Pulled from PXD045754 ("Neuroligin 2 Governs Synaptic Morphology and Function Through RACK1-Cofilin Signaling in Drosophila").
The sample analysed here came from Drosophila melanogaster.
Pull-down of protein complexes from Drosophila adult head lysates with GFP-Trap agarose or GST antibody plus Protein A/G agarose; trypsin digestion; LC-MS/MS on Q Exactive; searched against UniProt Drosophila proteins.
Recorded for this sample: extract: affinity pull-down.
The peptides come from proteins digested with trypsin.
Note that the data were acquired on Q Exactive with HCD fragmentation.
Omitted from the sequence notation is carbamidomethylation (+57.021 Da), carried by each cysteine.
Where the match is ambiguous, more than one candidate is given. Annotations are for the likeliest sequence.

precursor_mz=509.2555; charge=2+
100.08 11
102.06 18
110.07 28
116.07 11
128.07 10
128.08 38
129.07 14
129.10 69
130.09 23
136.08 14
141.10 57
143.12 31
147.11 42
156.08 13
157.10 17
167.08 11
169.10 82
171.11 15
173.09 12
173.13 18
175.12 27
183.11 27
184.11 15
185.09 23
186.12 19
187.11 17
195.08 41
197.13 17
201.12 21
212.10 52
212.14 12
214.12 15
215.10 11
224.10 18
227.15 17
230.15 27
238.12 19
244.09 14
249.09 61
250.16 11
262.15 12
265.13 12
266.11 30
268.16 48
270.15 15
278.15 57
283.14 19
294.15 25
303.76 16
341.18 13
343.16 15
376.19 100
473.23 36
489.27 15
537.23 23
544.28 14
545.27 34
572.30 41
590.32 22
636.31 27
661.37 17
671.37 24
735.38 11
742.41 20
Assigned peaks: y1 +K (147.11), y2 +M(+15.99) (294.15), y4 +NE (537.23), y5 +V (636.31), y6 +V (735.38), b2 +NP (212.10), b3 +A (283.14), y1-H2O (129.10), y1-NH3 (130.09), y2-CH4SO (230.15), y4-CH4SO (473.23), y5-CH4SO (572.30), y6-CH4SO (671.37), y7-CH4SO (742.41), b2-NH3 (195.08), b3-H2O (265.13), b3-NH3 (266.11), a2 (184.11), E immonium (102.06)
Putative IDs:
#1 NPAVVNEM(+15.99)K: secure
Formula: C42H72N12O15S; Monoisotopic mass: 1016.4961 Da; From protein: Maltase A1 (Mal-A1, P07190); Residues: 196-204; Species: Drosophila melanogaster; Neutral mass: 1016.496 Da